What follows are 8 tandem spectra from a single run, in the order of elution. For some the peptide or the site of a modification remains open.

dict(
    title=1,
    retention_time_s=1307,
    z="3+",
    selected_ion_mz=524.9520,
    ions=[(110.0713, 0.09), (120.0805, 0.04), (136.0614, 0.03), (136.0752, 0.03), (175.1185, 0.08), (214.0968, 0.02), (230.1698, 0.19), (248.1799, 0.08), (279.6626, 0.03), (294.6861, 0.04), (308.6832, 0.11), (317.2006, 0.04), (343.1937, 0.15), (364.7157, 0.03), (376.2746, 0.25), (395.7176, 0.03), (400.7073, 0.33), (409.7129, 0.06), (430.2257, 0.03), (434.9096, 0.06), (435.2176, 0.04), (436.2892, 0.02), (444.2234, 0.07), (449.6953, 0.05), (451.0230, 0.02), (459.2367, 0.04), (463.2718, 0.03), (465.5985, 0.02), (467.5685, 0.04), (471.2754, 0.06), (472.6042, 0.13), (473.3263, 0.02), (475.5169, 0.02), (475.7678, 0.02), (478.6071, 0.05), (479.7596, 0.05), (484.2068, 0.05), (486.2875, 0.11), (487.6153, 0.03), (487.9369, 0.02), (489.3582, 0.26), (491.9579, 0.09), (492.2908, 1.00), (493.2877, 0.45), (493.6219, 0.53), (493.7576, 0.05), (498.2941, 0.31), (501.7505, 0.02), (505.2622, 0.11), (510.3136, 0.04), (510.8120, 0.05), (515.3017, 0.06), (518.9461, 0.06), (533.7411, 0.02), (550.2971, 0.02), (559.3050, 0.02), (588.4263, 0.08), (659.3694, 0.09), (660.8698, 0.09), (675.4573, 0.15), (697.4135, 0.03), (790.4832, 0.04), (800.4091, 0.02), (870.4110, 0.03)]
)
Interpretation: (+229.16)-RTES(+79.97)DSVLK(+229.16)
Confidence: very likely
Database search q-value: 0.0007
Fragment assignments: intact tag 230.1698, b3^2+ 308.6832, b4-98^2+ 343.1937, y1 376.2746, b5-98^2+ 400.7073, b6-98^2+ 444.2234, b5^2+ 449.6953, b6-18^2+ 484.2068, y2 489.3582, p-98^3+ 492.2908, b7-98^2+ 493.7576, p-18^3+ 518.9461, b7-18^2+ 533.7411, b8-98^2+ 550.2971, y3 588.4263, y4 675.4573, y5 790.4832, b5-98 800.4091

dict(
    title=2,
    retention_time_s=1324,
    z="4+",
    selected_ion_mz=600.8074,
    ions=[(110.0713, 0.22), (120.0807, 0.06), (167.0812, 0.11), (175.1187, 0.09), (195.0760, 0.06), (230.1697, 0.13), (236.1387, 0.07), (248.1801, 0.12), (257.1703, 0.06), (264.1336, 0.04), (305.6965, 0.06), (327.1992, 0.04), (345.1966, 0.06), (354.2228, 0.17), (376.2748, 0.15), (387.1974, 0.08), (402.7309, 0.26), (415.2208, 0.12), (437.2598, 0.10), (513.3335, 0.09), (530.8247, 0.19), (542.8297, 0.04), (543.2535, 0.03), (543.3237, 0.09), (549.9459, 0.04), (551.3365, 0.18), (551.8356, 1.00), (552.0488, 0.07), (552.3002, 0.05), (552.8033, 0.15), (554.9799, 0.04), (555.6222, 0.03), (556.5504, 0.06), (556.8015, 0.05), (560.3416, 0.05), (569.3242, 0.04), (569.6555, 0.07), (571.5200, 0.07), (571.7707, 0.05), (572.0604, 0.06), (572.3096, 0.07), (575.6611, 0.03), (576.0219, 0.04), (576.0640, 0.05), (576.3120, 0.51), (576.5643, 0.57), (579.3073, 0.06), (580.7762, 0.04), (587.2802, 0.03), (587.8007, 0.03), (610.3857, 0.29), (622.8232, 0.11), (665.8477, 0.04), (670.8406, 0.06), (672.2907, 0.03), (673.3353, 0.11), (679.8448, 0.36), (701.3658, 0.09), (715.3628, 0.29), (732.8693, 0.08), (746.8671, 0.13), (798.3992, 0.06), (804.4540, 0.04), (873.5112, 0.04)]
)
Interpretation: (+229.16)-SRPGSDLTNSNAPS(+79.97)PPHK(+229.16)
Confidence: near certain
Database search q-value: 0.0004
Protein: MAP/microtubule affinity-regulating kinase 3 (mark2b, A0A8M3BAY8)
Fragment assignments: Imm-H 110.0713, intact tag 230.1697, y2^2+ 257.1703, y3^2+ 305.6965, y4^2+ 354.2228, y1 376.2748, b6^2+ 415.2208, y6-98^2+ 437.2598, y2 513.3335, p-98^4+ 576.3120, p-98^4+ isotope 576.5643, b9^2+ 579.3073, y3 610.3857, b10^2+ 622.8232, b11-18^2+ 670.8406, b11^2+ 679.8448, b12^2+ 715.3628, b14-98^2+ 798.3992, y6-98 873.5112

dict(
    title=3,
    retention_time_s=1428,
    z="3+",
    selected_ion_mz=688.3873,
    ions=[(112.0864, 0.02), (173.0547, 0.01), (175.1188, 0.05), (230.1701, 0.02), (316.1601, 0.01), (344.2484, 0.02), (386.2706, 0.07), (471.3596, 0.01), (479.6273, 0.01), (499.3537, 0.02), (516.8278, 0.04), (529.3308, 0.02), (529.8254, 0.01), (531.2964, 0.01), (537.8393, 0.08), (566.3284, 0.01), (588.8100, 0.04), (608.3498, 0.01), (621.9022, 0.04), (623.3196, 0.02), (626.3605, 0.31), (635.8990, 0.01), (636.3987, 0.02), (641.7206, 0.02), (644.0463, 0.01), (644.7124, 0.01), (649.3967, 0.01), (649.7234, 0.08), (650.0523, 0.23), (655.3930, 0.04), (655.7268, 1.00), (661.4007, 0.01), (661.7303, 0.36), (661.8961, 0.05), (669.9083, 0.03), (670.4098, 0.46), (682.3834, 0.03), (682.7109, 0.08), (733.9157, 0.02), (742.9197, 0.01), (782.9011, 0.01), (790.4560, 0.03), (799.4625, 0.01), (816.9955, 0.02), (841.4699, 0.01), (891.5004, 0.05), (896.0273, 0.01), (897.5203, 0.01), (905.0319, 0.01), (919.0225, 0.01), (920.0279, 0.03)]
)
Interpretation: (+229.16)-RLPPPQRPVS(+79.97)PPVASR
Confidence: very likely
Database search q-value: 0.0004
Protein: RNA-binding protein 14 (zgc:77262, Q6P0G2)
Fragment assignments: Imm-R-17 112.0864, y1 175.1188, intact tag 230.1701, y3-17 316.1601, b1 386.2706, a2 471.3596, b2 499.3537, b7-17^2+ 529.3308, b7^2+ 537.8393, y6-18 608.3498, y6 626.3605, b9^2+ 635.8990, b9^2+ isotope 636.3987, p-98^3+ 655.7268, b10-98^2+ 670.4098, p-18^3+ 682.3834, p-17^3+ 682.7109, y14-98^2+ 733.9157, y14^2+ 782.9011, y15-98^2+ 790.4560, b13-98^2+ 816.9955, y9-98 891.5004, b15-98^2+ 896.0273

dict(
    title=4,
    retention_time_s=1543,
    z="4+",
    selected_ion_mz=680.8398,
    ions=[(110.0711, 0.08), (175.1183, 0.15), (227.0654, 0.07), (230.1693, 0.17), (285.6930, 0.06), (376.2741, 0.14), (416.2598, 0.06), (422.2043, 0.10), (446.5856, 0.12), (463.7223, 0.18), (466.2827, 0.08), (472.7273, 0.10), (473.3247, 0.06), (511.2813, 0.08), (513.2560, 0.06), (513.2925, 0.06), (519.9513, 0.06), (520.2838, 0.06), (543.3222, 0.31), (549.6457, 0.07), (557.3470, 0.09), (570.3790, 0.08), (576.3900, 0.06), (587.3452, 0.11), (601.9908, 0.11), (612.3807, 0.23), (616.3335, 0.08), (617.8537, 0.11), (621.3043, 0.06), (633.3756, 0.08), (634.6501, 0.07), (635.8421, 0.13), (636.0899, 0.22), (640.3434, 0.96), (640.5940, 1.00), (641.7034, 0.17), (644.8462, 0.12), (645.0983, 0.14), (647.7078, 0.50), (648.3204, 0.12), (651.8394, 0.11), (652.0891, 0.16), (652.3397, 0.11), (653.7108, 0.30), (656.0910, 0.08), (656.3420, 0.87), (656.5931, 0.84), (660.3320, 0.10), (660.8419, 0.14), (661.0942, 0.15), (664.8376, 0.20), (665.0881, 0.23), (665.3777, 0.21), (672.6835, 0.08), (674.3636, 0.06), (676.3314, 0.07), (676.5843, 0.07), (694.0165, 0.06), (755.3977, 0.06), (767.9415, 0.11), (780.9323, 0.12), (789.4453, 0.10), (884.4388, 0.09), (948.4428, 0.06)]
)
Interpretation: (+229.16)-VVELNRGS(+79.97)RDHTVEM(+15.99)EPLTGR
Confidence: toss-up
Competing matches: (+229.16)-VVELNRGSRDHT(+79.97)VEM(+15.99)EPLTGR [long shot]
Protein: Transient receptor potential cation channel subfamily V member 4 isoform X1 (trpv4, A0A8M2BCH8)
Fragment assignments, taking the likeliest candidate: Imm-H 110.0711, y1 175.1183, intact tag 230.1693, y5 543.3222, b3 557.3470, b14^3+ 634.6501, b9-18^2+ 651.8394, b9-17^2+ 652.3397, p-98^4+ 656.3420, p-98^4+ isotope 656.5931, p-64^4+ 664.8376, p-64^4+ isotope 665.0881, p-18^4+ 676.3314, p-17^4+ 676.5843, y7-64 755.3977, y8-64 884.4388, y8 948.4428

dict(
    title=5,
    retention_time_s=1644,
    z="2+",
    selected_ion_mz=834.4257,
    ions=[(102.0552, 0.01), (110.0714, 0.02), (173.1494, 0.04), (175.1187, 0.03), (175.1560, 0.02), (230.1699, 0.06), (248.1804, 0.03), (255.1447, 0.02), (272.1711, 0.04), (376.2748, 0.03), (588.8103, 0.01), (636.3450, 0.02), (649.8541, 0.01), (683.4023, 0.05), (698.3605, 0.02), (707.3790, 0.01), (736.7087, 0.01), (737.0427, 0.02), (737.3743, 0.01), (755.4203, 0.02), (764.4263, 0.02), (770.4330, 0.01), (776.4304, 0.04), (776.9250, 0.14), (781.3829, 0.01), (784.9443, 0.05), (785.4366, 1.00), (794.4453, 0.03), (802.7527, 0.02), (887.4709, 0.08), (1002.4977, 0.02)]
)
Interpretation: (+229.16)-S(+79.97)LRDGPLYGQPR
Confidence: very likely
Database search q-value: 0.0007
Protein: Pleckstrin homology domain-containing family A member 6 isoform X1 (plekha6, A0AC58GSS8)
Fragment assignments: y1 175.1187, intact tag 230.1699, y2-17 255.1447, y2 272.1711, y11^2+ 636.3450, b10-98^2+ 649.8541, b4-98 683.4023, b4 781.3829, p-98^2+ 785.4366, y8 887.4709, y9 1002.4977

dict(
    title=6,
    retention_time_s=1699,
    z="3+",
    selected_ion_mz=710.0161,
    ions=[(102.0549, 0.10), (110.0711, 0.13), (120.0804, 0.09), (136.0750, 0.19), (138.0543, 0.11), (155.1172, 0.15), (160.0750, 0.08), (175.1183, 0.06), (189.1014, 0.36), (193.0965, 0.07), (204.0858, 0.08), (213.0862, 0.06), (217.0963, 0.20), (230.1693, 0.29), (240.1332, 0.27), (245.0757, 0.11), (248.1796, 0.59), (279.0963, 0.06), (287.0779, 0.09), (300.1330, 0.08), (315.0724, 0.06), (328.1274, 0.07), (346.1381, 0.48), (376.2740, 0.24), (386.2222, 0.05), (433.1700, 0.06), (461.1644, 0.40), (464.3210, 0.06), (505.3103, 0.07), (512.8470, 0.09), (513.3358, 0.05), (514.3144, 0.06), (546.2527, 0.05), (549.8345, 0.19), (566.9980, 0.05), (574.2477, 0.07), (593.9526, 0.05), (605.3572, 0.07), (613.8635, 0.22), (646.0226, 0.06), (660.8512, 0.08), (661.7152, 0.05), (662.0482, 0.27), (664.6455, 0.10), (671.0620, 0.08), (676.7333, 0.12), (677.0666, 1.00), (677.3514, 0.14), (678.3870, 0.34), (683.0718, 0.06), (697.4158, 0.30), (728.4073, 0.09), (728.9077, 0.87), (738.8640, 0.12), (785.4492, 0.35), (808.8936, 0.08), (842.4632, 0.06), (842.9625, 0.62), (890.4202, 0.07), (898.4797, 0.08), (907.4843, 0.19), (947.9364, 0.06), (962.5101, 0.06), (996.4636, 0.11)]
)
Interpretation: (+229.16)-SFEDLTEQAT(+79.97)PSHK(+229.16)
Confidence: toss-up
Competing matches: (+229.16)-SFEDLT(+79.97)EQATPSHK(+229.16) [long shot]; (+229.16)-S(+79.97)FEDLTEQATPSHK(+229.16) [long shot]
Fragment assignments, taking the likeliest candidate: Imm-E 102.0549, Imm-H 110.0711, Imm-F 120.0804, intact tag 230.1693, y1 376.2740, y2 513.3358, p-98^3+ 677.3514, y4 697.4158

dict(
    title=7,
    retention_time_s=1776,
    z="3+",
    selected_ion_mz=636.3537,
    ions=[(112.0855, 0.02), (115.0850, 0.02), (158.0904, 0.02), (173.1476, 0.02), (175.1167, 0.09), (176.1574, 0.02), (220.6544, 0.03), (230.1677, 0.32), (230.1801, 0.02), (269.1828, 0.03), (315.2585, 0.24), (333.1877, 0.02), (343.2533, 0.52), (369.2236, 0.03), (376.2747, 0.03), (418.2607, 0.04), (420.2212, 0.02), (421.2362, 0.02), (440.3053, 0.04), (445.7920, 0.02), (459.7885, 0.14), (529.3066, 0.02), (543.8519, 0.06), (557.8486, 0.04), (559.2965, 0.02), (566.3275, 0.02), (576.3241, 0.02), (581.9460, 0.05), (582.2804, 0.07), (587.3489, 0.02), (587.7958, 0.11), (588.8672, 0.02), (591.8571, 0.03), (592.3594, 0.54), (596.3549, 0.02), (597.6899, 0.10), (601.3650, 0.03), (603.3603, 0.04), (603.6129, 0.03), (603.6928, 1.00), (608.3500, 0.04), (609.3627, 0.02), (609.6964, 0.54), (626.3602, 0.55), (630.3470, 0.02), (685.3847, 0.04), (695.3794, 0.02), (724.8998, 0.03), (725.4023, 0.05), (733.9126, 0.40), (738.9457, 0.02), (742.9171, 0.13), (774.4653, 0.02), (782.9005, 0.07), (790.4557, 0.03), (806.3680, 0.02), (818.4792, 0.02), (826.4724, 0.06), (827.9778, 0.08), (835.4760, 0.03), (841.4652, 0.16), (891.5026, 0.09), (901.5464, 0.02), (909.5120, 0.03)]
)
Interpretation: (+229.16)-LPPPQRPVS(+79.97)PPVASR
Confidence: near certain
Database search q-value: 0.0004
Protein: RNA-binding protein 14 (zgc:77262, Q6P0G2)
Fragment assignments: Imm-R-17 112.0855, y1-17 158.0904, y1 175.1167, intact tag 230.1677, a1 315.2585, y3 333.1877, b1 343.2533, internal PPPQ 420.2212, b2 440.3053, b6^2+ 459.7885, y5 529.3066, b8^2+ 557.8486, internal PPPQR 576.3241, b9-98^2+ 592.3594, p-98^3+ 603.6928, y6-18 608.3500, y6 626.3602, p-18^3+ 630.3470, y13-98^2+ 685.3847, y7-98 695.3794, y14-98^2+ 733.9126, b12-98^2+ 738.9457, b13-98^2+ 774.4653, y14^2+ 782.9005, y9-98 891.5026, b6-17 901.5464

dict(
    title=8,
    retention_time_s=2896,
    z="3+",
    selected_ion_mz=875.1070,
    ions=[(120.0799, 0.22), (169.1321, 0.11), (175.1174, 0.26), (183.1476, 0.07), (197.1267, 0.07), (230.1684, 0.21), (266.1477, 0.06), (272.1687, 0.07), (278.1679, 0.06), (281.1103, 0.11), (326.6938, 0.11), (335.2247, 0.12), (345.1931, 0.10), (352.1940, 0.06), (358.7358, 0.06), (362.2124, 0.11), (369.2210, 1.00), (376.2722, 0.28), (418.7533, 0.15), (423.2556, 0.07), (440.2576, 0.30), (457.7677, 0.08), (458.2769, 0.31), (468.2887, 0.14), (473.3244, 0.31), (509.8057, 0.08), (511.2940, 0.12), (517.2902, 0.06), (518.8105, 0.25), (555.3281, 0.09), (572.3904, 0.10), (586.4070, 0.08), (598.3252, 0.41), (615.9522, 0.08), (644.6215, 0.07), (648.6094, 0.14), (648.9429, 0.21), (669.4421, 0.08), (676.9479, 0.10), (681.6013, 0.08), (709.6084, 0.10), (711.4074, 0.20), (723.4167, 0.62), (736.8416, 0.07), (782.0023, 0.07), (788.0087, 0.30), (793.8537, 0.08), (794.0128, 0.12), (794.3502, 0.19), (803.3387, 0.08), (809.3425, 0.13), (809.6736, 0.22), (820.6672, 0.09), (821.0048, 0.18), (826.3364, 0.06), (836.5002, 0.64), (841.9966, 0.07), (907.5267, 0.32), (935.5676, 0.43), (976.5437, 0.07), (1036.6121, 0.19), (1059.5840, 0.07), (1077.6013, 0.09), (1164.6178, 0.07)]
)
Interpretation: (+229.16)-DLPPALVTSS(+79.97)ASTS(+79.97)PVLSAAPPR
Confidence: toss-up
Competing matches: (+229.16)-DLPPALVTS(+79.97)SASTS(+79.97)PVLSAAPPR [long shot]; (+229.16)-DLPPALVTSSAS(+79.97)TS(+79.97)PVLSAAPPR [long shot]
Protein: Sal-like protein 1 (sall1a, F1QI36)
Fragment assignments, taking the likeliest candidate: internal PV-28 169.1321, y1 175.1174, internal PV 197.1267, intact tag 230.1684, internal PPA 266.1477, y2 272.1687, b1 345.1931, y3-17 352.1940, y3 369.2210, y4 440.2576, b2 458.2769, y5 511.2940, b3 555.3281, y6 598.3252, y7 711.4074, b5 723.4167, b6 836.5002, y9 907.5267, b7 935.5676, y10-98 976.5437, b8 1036.6121, y11-98 1077.6013, y12-98 1164.6178

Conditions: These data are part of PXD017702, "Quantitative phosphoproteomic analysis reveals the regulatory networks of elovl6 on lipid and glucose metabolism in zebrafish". Species: Danio rerio. Sample details: material: liver; extract: IMAC phosphopeptide enrichment; tmt mix: wild type and elovl6 knockout livers. The digest was prepared with trypsin. MS2 spectra: HCD, acquired on Q Exactive Plus.